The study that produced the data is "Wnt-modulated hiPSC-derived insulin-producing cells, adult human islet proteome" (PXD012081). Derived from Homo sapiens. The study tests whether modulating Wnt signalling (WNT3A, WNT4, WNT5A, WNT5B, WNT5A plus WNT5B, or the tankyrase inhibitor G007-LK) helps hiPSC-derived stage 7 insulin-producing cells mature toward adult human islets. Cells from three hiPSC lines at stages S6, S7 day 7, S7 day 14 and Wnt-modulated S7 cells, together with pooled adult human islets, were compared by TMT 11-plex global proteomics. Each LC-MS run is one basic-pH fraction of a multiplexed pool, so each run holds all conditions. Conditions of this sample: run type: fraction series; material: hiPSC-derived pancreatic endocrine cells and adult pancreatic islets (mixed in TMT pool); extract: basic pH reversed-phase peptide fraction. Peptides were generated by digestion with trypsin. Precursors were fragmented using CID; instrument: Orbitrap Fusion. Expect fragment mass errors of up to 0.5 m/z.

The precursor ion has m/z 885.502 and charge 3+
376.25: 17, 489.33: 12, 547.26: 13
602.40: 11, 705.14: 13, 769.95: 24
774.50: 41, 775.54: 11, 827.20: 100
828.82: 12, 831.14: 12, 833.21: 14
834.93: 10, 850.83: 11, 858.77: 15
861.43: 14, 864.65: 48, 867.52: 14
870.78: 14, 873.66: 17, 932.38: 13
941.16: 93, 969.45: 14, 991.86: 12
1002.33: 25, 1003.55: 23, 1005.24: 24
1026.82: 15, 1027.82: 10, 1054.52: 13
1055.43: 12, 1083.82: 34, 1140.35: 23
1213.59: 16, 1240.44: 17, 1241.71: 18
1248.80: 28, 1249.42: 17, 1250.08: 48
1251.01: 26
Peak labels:
376.25	y1
489.33	y2
547.26	b3
602.40	y3
705.14	b9^2+
774.50	y5
775.54	y5 M+1
827.20	b11^2+
941.16	b13^2+
969.45	y13^2+
991.86	b14^2+
1005.24	y14^2+
1026.82	b15^2+
1054.52	y15^2+
1083.82	b16^2+
1140.35	b17^2+
Leading candidate: (+229.16)-STEVANGYK(+229.16)EDIDTALLK(+229.16)
ID confidence: 0.99
PTMs: a TMT 6/10/11-plex tag on the N-terminus, a TMT 6/10/11-plex tag on K9 and a TMT 6/10/11-plex tag on K18
Matched intensity: 49%
Cleavages seen: 10 of 17
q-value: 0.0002
Protein: Transforming growth factor-beta receptor-associated protein 1 (TGFBRAP1, Q8WUH2)
Protein positions: 437-454
Organism: Homo sapiens
Precursor neutral mass: 2653.484 Da